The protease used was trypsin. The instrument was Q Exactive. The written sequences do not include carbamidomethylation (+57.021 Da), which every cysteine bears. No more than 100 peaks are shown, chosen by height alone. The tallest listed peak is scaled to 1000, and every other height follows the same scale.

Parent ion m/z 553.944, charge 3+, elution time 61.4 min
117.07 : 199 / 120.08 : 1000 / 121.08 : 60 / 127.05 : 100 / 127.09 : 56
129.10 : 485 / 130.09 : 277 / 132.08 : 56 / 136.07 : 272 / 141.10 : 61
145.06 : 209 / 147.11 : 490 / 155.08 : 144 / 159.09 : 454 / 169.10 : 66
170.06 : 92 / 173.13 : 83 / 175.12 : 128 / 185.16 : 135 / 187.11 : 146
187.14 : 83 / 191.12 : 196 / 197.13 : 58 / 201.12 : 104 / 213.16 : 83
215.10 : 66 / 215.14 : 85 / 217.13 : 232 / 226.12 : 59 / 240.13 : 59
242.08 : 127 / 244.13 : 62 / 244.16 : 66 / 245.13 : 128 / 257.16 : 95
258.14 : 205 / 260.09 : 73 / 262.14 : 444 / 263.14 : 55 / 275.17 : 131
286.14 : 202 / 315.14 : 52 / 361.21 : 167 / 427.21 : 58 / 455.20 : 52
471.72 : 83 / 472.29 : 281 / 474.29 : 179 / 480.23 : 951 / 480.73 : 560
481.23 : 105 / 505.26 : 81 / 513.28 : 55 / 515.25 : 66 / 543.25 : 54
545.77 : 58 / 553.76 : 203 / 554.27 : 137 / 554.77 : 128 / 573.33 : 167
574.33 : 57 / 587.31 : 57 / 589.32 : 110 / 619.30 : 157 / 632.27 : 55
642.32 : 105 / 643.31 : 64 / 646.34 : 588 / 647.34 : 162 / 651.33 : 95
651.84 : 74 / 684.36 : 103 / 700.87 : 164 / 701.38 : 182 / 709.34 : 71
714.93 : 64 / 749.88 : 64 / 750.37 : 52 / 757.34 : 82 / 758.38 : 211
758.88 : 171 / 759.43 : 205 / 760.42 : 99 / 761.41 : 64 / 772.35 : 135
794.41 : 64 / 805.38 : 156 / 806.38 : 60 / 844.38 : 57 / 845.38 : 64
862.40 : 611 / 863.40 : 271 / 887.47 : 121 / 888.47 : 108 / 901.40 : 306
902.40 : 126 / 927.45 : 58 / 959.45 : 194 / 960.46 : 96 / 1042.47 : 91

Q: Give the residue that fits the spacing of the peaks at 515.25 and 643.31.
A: The two peaks differ by 128.06; this matches glutamine (Q), residue mass 128.06.

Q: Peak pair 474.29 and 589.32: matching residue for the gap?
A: With a residue mass of 115.03, aspartate (D) matches the gap of 115.03.

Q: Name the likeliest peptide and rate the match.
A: GSDVRQEELGDLVDK
ID confidence: high
Other candidates: none close

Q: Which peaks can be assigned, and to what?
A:
117.07 a2
127.05 b2-H2O
129.10 y1-H2O
130.09 y1-NH3
145.06 b2
147.11 y1
242.08 b3-H2O
244.13 y2-H2O
260.09 b3
262.14 y2
263.14 y2+i
286.14 LGD internal
361.21 y3
474.29 y4
513.28 VRQE internal
515.25 b5
543.25 RQEE internal
589.32 y5
643.31 b6
646.34 y6
647.34 y6+i
651.33 y11²⁺
651.84 y11²⁺+i
700.87 y12²⁺
701.38 y12²⁺+i
749.88 y13-NH3²⁺
750.37 y13-NH3²⁺+i
758.38 y13²⁺
758.88 y13²⁺+i
759.43 y7
760.42 y7+i
772.35 b7
901.40 b8
902.40 b8+i
Another precursor seems to contribute: FPGWNTEQK, 2+, precursor 553.77. Ions: b2 245.13, y2 275.17, y4 505.26, y5 619.30, y6 805.38, y7 862.40, y8 959.45